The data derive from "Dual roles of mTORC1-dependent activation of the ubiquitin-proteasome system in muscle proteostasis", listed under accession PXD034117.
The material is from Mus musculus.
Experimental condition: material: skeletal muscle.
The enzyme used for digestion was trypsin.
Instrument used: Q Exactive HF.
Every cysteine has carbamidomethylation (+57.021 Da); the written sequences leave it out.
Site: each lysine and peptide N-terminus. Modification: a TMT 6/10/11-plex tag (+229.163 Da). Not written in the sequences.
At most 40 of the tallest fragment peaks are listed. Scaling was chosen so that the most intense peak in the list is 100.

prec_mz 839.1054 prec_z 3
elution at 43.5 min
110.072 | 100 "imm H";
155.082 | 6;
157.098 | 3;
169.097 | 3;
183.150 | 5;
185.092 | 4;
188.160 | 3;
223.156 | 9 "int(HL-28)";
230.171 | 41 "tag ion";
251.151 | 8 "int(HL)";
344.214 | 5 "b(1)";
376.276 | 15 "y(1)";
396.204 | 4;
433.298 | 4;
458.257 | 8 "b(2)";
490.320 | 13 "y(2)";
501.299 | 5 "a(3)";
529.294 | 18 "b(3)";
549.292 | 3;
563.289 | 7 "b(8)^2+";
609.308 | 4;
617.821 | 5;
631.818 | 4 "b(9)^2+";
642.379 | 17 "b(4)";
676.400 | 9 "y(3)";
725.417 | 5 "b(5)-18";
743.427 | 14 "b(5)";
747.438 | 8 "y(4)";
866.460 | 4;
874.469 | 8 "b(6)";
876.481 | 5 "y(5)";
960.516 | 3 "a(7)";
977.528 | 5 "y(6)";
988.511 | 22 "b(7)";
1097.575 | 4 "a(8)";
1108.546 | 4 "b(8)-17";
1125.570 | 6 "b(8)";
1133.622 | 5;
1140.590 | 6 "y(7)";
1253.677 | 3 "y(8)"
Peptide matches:
  NNAITMNHHLYTEAWNK | 99%
Formula: C106[13C]8H173N29[15N]2O31S; Calculated monoisotopic mass: 2514.2844 Da; Precursor error: +4.0 ppm; Explained intensity: 87%; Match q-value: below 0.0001; Source protein: Nebulin (Neb, A0A571BF58); Measured neutral mass: 2514.294 Da